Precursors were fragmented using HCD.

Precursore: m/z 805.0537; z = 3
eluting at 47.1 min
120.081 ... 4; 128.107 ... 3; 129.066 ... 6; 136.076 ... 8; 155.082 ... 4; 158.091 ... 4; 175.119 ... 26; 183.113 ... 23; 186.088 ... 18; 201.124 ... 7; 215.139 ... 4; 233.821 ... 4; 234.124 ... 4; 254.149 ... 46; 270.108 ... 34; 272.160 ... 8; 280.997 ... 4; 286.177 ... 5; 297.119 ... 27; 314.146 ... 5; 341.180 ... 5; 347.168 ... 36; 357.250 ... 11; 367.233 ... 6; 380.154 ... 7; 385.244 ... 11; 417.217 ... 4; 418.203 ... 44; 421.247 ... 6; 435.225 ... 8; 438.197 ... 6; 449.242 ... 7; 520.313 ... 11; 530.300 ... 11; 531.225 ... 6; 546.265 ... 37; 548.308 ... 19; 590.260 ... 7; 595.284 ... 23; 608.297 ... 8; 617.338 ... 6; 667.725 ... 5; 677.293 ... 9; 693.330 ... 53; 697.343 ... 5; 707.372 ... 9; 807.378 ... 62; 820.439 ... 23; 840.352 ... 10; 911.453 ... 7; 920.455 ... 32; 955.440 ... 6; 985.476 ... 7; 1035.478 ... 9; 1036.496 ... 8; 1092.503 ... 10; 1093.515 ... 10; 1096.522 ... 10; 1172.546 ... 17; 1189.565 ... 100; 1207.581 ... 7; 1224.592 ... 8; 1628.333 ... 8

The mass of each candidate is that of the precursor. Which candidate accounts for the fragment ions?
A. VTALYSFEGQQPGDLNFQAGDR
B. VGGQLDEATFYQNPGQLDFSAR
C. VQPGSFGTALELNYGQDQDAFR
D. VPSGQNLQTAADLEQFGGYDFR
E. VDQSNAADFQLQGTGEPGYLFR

Answer: A, VTALYSFEGQQPGDLNFQAGDR.

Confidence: almost certain, 99%
Ions assigned: {"imm(F)": 120.08, "int(AG)": 129.07, "imm(Y)": 136.08, "int(PG)": 155.08, "y1-NH3": 158.09, "y1": 175.12, "b2-H2O": 183.11, "int(GQ)": 186.09, "b2": 201.12, "b3-H2O": 254.15, "int(PGD)": 270.11, "b3": 272.16, "int(TAL)": 286.18, "int(GQQ)": 314.15, "y3": 347.17, "a4": 357.25, "b4-H2O": 367.23, "b4": 385.24, "y4": 418.20, "int(ALYS)": 435.23, "int(TALY)": 449.24, "a5": 520.31, "b5-H2O": 530.30, "y5": 546.27, "b5": 548.31, "y11++": 595.28, "b6-H2O": 617.34, "y6": 693.33, "y7": 807.38, "b8": 911.45, "y8": 920.46, "y9": 1035.48, "y10": 1092.50, "y10 M+1": 1093.52, "b10": 1096.52, "y11-NH3": 1172.55, "y11": 1189.57, "b11-NH3": 1207.58, "b11": 1224.59}